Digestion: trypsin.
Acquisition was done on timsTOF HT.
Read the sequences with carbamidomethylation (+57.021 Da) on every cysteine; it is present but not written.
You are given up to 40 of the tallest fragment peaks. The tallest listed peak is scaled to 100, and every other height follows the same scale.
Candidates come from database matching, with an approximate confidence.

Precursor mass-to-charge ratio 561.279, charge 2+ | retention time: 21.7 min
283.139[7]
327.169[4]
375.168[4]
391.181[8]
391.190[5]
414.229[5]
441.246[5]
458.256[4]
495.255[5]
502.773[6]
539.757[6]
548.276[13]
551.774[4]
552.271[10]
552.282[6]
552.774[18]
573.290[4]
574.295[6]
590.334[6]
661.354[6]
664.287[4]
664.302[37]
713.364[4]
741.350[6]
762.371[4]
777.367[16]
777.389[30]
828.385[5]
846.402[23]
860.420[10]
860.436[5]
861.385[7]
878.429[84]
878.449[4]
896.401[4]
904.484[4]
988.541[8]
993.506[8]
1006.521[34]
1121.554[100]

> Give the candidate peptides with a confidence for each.
DKTICIDEK 0.95

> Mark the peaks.
1121.554 is precursor, 878.429 is y7, 664.302 is y5, 1006.521 is y8, 777.389 is y6, 846.402 is b7, 552.774 is precursor-NH3++, 552.271 is precursor-H2O++, 860.420 is y7-H2O, 391.181 is y3, 861.385 is y7-NH3, 495.255 is y8-NH3++, 828.385 is b7-H2O, 375.168 is internal-TIC, 327.169 is b3-H2O, 458.256 is b4, 713.364 is b6-H2O